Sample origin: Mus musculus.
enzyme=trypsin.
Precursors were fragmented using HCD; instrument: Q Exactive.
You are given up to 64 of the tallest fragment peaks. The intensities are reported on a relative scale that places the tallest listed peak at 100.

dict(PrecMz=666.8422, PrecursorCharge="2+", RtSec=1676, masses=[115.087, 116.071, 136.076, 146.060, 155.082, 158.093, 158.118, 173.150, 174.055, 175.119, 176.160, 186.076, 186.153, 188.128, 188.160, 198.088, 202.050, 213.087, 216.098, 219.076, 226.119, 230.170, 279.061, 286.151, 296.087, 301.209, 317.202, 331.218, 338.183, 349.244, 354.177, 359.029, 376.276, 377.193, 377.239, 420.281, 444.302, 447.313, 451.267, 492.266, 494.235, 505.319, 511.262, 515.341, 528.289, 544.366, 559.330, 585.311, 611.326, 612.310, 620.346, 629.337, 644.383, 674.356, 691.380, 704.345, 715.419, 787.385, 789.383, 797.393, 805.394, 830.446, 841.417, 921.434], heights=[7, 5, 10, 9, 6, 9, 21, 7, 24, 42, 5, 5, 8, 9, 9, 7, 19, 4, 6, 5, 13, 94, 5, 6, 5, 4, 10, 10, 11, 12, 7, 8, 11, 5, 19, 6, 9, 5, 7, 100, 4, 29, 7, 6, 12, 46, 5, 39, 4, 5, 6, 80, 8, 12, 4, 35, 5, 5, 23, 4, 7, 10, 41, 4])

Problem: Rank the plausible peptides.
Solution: [+229.1629]-FDPDTPQQR
How sure: 98%

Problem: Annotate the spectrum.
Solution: {"158.093": "y1-NH3", "175.119": "y1", "230.170": "intact tag", "286.151": "y2-NH3", "349.244": "a1", "354.177": "int. PQQ", "377.239": "b1", "492.266": "b2", "511.262": "y4-NH3", "528.289": "y4", "611.326": "y5-H2O", "612.310": "y5-NH3", "629.337": "y5", "704.345": "b4", "787.385": "b5-H2O", "805.394": "b5", "841.417": "y7"}

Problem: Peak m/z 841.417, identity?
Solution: The annotation at m/z 841.417 is y7, which stands for the last 7 residues (PDTPQQR), charge 1+.

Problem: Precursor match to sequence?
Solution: Theoretical m/z 666.8409; mass error +1.9 ppm.

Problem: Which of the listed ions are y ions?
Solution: y1, y4, y5 and y7.